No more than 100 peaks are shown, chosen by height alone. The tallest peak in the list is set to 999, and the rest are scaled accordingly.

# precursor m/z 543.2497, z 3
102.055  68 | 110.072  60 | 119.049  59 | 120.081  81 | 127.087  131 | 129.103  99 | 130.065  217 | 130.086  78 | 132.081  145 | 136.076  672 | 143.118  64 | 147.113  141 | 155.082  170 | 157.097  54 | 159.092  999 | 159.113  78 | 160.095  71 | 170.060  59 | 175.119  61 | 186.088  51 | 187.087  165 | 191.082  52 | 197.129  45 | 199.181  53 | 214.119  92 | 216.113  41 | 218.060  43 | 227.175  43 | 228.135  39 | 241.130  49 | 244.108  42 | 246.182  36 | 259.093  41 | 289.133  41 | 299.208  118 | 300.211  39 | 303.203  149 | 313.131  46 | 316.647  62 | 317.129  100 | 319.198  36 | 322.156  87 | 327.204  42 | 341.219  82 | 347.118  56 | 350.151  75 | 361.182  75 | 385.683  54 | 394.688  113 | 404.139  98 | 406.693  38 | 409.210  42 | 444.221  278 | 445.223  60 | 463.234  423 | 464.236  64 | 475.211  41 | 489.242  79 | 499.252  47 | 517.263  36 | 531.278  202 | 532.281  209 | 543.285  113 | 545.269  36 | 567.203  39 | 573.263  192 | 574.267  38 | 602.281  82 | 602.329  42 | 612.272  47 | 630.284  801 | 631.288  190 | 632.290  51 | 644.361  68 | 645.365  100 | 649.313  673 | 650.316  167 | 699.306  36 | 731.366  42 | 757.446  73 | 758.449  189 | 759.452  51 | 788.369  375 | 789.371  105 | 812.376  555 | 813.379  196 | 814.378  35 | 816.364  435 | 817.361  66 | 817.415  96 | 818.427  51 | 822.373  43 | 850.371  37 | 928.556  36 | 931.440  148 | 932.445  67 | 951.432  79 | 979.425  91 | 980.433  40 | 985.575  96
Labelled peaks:
y1: 147.113
y2: 246.182
y3: 303.203
y4: 463.234
y5: 649.313
y6: 812.376
y6^2: 406.693
b4: 444.221
b5: 573.263
b6: 630.284
b7: 816.364
b8: 979.425
y1-H2O: 129.103
y1-NH3: 130.086
y4-H2O: 445.223
y5-NH3^2: 316.647
b2-NH3: 241.130
b6-H2O: 612.272
a5: 545.269
a7: 788.369
a8: 951.432
int(GV): 157.097
int(GW-CO): 216.113
int(C(cam)G): 218.060
int(GW): 244.108
int(C(cam)GV): 317.129
int(WY-CO): 322.156
int(WC(cam)): 347.118
int(WY): 350.151
int(WC(cam)G): 404.139
int(YWC(cam)G): 567.203
imm. E: 102.055
imm. Y: 136.076
imm. W: 159.092
imm. W iso1: 160.095
y4 iso1: 464.236
b5 iso1: 574.267
b6 iso1: 631.288
b6 iso2: 632.290
y5 iso1: 650.316
a7 iso1: 789.371
y6 iso1: 813.379
y6 iso2: 814.378
b7 iso1: 817.361
b8 iso1: 980.433
Call: TRADEGWYWC(cam)GVK
Confidence: very high, 99%
Molecular formula: C73H102N20O21S
Calculated mass: 1626.7249 Da
Mass error: +1.4 ppm
Intensity explained: 65%
Cleavages seen: 9 of 12
Source protein: Polymeric immunoglobulin receptor (PIGR, P01833)
Location: 535-547
Observed mass: 1626.727 Da
Order not shown by the fragments: T1-D4

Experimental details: The specimen is from Homo sapiens. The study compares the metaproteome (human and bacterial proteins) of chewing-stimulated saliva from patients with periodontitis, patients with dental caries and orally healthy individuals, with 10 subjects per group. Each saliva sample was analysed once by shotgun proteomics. Sample details: material: stimulated saliva; extract: LysC and trypsin digest; method: nano-LC C18 reversed phase, Q Exactive HF, top12 DDA HCD. These are HCD spectra.